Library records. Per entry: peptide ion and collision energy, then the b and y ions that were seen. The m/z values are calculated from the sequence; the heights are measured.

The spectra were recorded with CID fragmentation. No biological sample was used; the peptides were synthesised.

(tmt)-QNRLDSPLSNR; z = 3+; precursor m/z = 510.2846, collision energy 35
[175.119,2.0] <y(1)>
[293.669,2.0] <y(5)²⁺>
[314.690,5.0] <b(3)²⁺>
[358.229,2.0] <b(1)>
[371.232,1.0] <b(4)²⁺>
[376.194,2.0] <y(3)>
[428.746,100.0] <b(5)²⁺>
[472.272,10.0] <b(2)>
[489.278,5.0] <y(4)>
[577.330,9.0] <b(8)²⁺>
[586.331,12.0] <y(5)>
[620.846,5.0] <b(9)²⁺>
[673.363,32.0] <y(6)>
[677.867,7.0] <b(10)²⁺>
[788.390,2.0] <y(7)>
[901.474,1.0] <y(8)>

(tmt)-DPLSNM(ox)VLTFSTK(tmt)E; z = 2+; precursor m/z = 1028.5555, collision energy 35
[345.197,83.0] <b(1)>
[442.250,6.0] <b(2)>
[505.318,18.0] <y(2)>
[527.803,12.0] <y(7)²⁺>
[555.334,23.0] <b(3)>
[606.366,21.0] <y(3)>
[642.366,19.0] <b(4)>
[693.398,71.0] <y(4)>
[707.876,1.0] <y(10)²⁺>
[751.392,2.0] <y(11)²⁺>
[756.409,32.0] <b(5)>
[807.934,1.0] <y(12)²⁺>
[840.466,72.0] <y(5)>
[856.461,46.0] <y(13)²⁺>
[903.444,19.0] <b(6)>
[941.514,100.0] <y(6)>
[955.029,71.0] <b(13)²⁺>
[1002.513,27.0] <b(7)>
[1054.598,74.0] <y(7)>
[1115.597,28.0] <b(8)>
[1153.667,44.0] <y(8)>
[1216.645,14.0] <b(9)>
[1300.702,15.0] <y(9)>
[1363.713,11.0] <b(10)>
[1414.745,12.0] <y(10)>
[1450.745,5.0] <b(11)>
[1501.777,18.0] <y(11)>
[1551.793,3.0] <b(12)>
[1614.861,2.0] <y(12)>
[1711.914,62.0] <y(13)>

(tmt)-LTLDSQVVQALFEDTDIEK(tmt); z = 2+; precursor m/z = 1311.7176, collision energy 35
[376.276,11.0] <y(1)>
[444.302,8.0] <b(2)>
[505.318,16.0] <y(2)>
[557.386,12.0] <b(3)>
[618.402,62.0] <y(3)>
[672.413,100.0] <b(4)>
[733.429,12.0] <y(4)>
[759.445,13.0] <b(5)>
[834.477,60.0] <y(5)>
[887.504,81.0] <b(6)>
[932.499,3.0] <y(14)²⁺>
[949.504,33.0] <y(6)>
[976.015,1.0] <y(15)²⁺>
[986.572,85.0] <b(7)>
[1033.528,1.0] <y(16)²⁺>
[1078.547,29.0] <y(7)>
[1085.640,71.0] <b(8)>
[1213.699,67.0] <b(9)>
[1225.615,82.0] <y(8)>
[1284.736,58.0] <b(10)>
[1338.699,47.0] <y(9)>
[1397.820,36.0] <b(11)>
[1409.736,63.0] <y(10)>
[1537.795,37.0] <y(11)>
[1544.889,16.0] <b(12)>
[1636.863,61.0] <y(12)>
[1673.931,17.0] <b(13)>
[1735.932,21.0] <y(13)>
[1788.958,30.0] <b(14)>
[1863.990,5.0] <y(14)>
[1890.006,3.0] <b(15)>
[1951.022,48.0] <y(15)>

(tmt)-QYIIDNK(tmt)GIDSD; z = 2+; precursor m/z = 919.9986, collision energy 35
[358.229,6.0] <b(1)>
[521.292,10.0] <b(2)>
[634.376,11.0] <b(3)>
[667.398,5.0] <b(7)²⁺>
[695.908,9.0] <b(8)²⁺>
[747.460,8.0] <b(4)>
[752.450,8.0] <b(9)²⁺>
[809.964,100.0] <b(10)²⁺>
[853.480,17.0] <b(11)²⁺>
[862.487,51.0] <b(5)>
[863.467,19.0] <y(6)>
[976.530,3.0] <b(6)>
[977.510,34.0] <y(7)>
[1092.537,8.0] <y(8)>
[1205.621,8.0] <y(9)>
[1318.705,4.0] <y(10)>
[1481.769,5.0] <y(11)>